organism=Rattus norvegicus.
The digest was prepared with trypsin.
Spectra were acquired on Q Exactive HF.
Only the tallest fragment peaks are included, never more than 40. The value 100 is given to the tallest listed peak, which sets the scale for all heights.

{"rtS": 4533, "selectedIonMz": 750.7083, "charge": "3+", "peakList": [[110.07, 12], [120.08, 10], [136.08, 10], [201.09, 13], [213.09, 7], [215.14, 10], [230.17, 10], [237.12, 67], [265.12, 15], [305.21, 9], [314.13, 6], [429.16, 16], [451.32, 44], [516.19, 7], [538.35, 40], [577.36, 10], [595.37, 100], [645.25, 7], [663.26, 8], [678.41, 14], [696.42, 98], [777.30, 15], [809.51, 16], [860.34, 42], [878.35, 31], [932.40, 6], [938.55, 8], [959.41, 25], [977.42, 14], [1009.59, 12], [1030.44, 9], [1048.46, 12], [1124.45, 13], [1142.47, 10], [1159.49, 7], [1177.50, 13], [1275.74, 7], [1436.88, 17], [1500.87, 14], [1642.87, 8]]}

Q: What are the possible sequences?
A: {"TYPDTDSFNTVAEITGSK[TMTpro]": "high, 99%"}

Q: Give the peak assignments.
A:
- F immonium, 120.08
- Y immonium, 136.08
- internal AE, 201.09
- internal PD, 213.09
- internal IT, 215.14
- a2, 237.12
- b2, 265.12
- tag ion, 305.21
- internal PDT, 314.13
- internal PDTD, 429.16
- y1, 451.32
- internal PDTDS, 516.19
- y2, 538.35
- y3-H2O, 577.36
- y3, 595.37
- internal PDTDSF, 663.26
- y4-H2O, 678.41
- y4, 696.42
- y5, 809.51
- y6, 938.55
- y7, 1009.59
- b10-H2O, 1124.45
- b10, 1142.47

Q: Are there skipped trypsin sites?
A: Missed sites: 0.